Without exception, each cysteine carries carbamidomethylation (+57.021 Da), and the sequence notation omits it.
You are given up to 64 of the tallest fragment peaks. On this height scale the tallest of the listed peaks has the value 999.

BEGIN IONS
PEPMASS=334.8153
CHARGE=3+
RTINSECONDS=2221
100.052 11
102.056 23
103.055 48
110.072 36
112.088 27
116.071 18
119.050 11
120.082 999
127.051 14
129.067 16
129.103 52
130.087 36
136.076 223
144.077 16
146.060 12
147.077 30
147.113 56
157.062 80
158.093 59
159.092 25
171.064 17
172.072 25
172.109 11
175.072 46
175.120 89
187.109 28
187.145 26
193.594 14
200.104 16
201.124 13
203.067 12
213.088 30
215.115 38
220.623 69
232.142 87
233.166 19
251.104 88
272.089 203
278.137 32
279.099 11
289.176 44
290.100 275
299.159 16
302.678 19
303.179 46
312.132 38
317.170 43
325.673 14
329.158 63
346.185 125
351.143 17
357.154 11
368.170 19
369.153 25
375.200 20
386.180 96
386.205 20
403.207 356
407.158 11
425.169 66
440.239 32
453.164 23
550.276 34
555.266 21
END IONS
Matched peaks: 120.082 -> imm F; 403.207 -> y4; 290.100 -> b3; 136.076 -> imm Y; 272.089 -> b3-H2O; 346.185 -> y3; 386.180 -> y4-NH3; 175.120 -> y1; 251.104 -> internal-DY-CO; 232.142 -> y2; 157.062 -> b2-H2O; 425.169 -> a4; 329.158 -> y3-NH3; 158.093 -> y1-NH3; 175.072 -> b2; 215.115 -> y2-NH3; 550.276 -> y5; 147.077 -> a2; 112.088 -> imm R-NH3; 172.072 -> internal-GN; 453.164 -> b4; 144.077 -> internal-GN-CO; 193.594 -> y4-NH3^2+; 203.067 -> internal-SD; 279.099 -> internal-DY
Rank 1: SSDYFGNGR (prob. 99%)
Mods: none | Molecular formula: C42H59N13O16 | Precursor mass error: +3.8 ppm | Cleavages seen: 7 of 8 | Observed mass: 1001.424 Da

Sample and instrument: The sample was prepared from Homo sapiens. Sample details: material: saliva; clinical group: healthy. The digesting enzyme was trypsin. For these spectra the fragmentation method was HCD.